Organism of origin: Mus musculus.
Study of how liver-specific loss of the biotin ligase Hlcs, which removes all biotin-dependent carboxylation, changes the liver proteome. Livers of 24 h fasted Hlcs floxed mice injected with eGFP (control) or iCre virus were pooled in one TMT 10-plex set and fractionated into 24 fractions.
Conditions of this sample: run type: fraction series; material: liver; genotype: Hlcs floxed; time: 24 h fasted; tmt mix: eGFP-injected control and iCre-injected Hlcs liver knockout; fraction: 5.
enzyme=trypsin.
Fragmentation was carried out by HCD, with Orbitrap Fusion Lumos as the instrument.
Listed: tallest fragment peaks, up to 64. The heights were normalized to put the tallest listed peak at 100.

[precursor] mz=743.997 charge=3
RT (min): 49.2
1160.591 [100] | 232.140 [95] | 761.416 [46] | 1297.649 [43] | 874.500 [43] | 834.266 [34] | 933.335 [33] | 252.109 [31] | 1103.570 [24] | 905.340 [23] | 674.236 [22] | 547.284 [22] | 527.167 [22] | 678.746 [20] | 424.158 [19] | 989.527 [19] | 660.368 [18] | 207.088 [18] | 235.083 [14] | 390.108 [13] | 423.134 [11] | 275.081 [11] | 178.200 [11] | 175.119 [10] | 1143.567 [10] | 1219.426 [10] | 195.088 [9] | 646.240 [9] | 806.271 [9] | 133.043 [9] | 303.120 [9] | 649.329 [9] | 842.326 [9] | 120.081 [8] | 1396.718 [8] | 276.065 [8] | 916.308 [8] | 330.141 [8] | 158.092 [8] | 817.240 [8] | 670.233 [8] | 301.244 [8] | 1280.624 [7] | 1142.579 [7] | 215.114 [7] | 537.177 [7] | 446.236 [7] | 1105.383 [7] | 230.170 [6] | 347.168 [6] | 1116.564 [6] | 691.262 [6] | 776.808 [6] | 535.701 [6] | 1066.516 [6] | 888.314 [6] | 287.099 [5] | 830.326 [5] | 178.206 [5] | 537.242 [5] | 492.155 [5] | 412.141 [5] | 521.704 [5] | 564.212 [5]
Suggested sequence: HNC[+57.0215]DFC[+57.0215]VHGNDITLTVDGR (99%)
Mods: carbamidomethylation on C3 and carbamidomethylation on C6
Calculated mass: 2228.9691 Da
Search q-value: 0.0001
Protein's organism: Mus musculus
Measured neutral mass: 2228.969 Da
Residues the ladder does not order: H1-N2
Interpreted peaks: [(120.081, "immonium F"), (133.043, "immonium C(cam)"), (158.092, "y1-NH3"), (175.119, "y1"), (195.088, "int. HG"), (215.114, "y2-NH3"), (232.140, "y2"), (235.083, "b2-NH3"), (252.109, "b2"), (275.081, "int. NC[+57.0215]"), (276.065, "int. C[+57.0215]D"), (287.099, "int. GND"), (330.141, "y3-NH3"), (347.168, "y3"), (390.108, "int. NC[+57.0215]D"), (412.141, "b3"), (423.134, "int. C[+57.0215]DF"), (424.158, "int. HGND"), (446.236, "y4"), (527.167, "b4"), (535.701, "b8^2"), (537.177, "int. NC[+57.0215]DF"), (547.284, "y5"), (564.212, "b9^2"), (646.240, "a5"), (649.329, "y12^2"), (660.368, "y6"), (670.233, "b11-NH3^2"), (674.236, "b5"), (678.746, "b11^2"), (761.416, "y7"), (776.808, "b13-H2O^2"), (806.271, "a6"), (817.240, "b6-NH3"), (834.266, "b6"), (874.500, "y8"), (905.340, "a7"), (916.308, "b7-NH3"), (933.335, "b7"), (989.527, "y9"), (1103.570, "y10"), (1142.579, "y11-H2O"), (1143.567, "y11-NH3"), (1160.591, "y11"), (1280.624, "y12-NH3"), (1297.649, "y12"), (1396.718, "y13")]